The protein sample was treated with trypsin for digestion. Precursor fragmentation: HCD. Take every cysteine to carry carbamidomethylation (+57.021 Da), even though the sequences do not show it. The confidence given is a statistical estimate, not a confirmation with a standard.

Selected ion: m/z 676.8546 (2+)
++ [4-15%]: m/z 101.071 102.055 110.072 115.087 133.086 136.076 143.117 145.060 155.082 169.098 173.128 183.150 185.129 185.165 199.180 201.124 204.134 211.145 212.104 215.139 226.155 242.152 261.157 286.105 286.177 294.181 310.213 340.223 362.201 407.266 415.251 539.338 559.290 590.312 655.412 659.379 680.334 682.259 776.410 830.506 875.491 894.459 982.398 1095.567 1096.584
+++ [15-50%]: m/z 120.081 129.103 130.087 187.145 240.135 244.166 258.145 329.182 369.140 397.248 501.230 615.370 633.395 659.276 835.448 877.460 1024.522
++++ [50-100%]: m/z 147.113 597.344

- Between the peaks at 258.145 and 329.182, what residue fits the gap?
  Subtraction gives 71.037, which matches the residue mass of alanine (A) (71.037).

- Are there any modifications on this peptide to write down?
  Yes, report carbamylation on the N-terminus.

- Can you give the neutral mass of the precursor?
  First m/z − 1.00728, then × 2: 1351.695 Da.

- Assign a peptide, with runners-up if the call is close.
  [Carbamyl]-TLAFTSVDLTNK
Match confidence: 99%

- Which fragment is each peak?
  120.081 [imm. F] | 129.103 [y1-H2O] | 130.087 [y1-NH3] | 145.060 [b1] | 147.113 [y1] | 240.135 [b2-H2O] | 258.145 [b2] | 261.157 [y2] | 329.182 [b3] | 362.201 [y3] | 559.290 [b5-H2O] | 590.312 [y5] | 776.410 [y7] | 877.460 [y8] | 1024.522 [y9] | 1095.567 [y10]

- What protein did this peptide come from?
  Acyl-coenzyme A thioesterase 13 (ACOT13, Q9NPJ3), residues 112 to 123.

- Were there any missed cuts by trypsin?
  No.

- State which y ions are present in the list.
  y1, y2, y3, y5, y7, y8, y9 and y10.